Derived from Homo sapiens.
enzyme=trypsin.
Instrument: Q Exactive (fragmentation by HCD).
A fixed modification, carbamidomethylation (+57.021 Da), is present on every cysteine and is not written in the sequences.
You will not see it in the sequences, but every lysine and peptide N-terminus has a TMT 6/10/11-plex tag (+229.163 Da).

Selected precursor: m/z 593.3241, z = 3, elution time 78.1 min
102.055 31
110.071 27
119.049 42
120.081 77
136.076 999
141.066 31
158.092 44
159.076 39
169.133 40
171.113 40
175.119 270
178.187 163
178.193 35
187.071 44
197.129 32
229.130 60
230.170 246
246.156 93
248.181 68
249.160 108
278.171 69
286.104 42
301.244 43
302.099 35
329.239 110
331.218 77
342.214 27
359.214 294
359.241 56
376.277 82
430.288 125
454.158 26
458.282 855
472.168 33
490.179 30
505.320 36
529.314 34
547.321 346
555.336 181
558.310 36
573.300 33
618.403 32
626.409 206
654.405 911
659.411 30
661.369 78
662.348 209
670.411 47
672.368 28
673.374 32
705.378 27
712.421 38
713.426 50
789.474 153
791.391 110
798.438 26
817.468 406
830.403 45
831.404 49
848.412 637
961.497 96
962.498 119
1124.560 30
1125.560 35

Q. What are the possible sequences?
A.
- EVPVYIGEDSTIAR, probability 99%

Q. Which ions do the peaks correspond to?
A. y1 at 175.119, y2 at 246.156, y3 at 359.241, y5 at 547.321, y6 at 662.348, y7 at 791.391, y8 at 848.412, y9 at 961.497, y10 at 1124.560, b1 at 359.214, b2 at 458.282, b3 at 555.336, b4 at 654.405, b5 at 817.468, y1-17 at 158.092, y2-17 at 229.130, y3-17 at 342.214, y5-18 at 529.314, y8-18 at 830.403, a1 at 331.218, a2 at 430.288, a4 at 626.409, a5 at 789.474, int(GE-28) at 159.076, int(VP-28) at 169.133, int(IG) at 171.113, int(GE) at 187.071, int(VP) at 197.129, int(GED) at 302.099, E immonium at 102.055, Y immonium at 136.076, cleaved tag at 230.170, y10 M+1 at 1125.560